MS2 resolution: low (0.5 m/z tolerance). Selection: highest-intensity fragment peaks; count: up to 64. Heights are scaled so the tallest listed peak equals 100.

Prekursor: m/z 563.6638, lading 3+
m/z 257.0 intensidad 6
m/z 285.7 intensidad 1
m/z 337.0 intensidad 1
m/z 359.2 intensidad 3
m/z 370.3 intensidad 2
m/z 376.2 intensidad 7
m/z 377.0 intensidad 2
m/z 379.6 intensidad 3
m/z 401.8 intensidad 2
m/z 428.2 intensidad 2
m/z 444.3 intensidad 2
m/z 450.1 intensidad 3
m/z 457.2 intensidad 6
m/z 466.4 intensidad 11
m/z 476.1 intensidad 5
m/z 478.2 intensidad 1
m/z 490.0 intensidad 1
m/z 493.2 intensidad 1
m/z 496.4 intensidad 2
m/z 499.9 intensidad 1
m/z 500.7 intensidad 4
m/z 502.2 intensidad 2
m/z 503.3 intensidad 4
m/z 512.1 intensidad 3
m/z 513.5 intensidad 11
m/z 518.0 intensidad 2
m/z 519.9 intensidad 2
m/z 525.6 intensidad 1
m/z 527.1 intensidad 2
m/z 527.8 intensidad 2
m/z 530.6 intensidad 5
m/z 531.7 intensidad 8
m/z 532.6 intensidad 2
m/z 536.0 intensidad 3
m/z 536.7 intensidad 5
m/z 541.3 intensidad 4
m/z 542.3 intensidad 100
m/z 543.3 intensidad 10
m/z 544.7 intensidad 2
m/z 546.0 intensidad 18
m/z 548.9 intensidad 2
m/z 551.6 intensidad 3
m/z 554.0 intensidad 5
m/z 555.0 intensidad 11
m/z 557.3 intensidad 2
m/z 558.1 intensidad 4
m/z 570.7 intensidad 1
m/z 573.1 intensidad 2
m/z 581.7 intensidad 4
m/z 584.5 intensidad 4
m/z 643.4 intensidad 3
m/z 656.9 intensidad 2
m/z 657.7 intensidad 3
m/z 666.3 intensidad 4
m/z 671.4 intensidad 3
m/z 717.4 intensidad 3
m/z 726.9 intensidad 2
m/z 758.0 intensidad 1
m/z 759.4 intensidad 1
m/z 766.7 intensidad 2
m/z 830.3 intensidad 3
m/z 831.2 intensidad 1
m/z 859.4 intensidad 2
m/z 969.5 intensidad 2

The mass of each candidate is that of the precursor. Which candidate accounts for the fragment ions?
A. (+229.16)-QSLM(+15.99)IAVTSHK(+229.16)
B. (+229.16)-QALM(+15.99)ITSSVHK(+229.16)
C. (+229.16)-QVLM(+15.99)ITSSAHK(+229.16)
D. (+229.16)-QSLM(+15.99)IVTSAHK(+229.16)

Answer: C ((+229.16)-QVLM(+15.99)ITSSAHK(+229.16)). Per candidate, the matched b and y ions number 7 for A, 8 for B, 14 for C and 9 for D.

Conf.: almost certain, 99%
Identified fragments: 376.2 -> y_1 | 377.0 -> y_1+i | 466.4 -> b_6(2+) | 513.5 -> y_2 | 542.3 -> a_3 | 584.5 -> y_3 | 671.4 -> y_4 | 717.4 -> b_4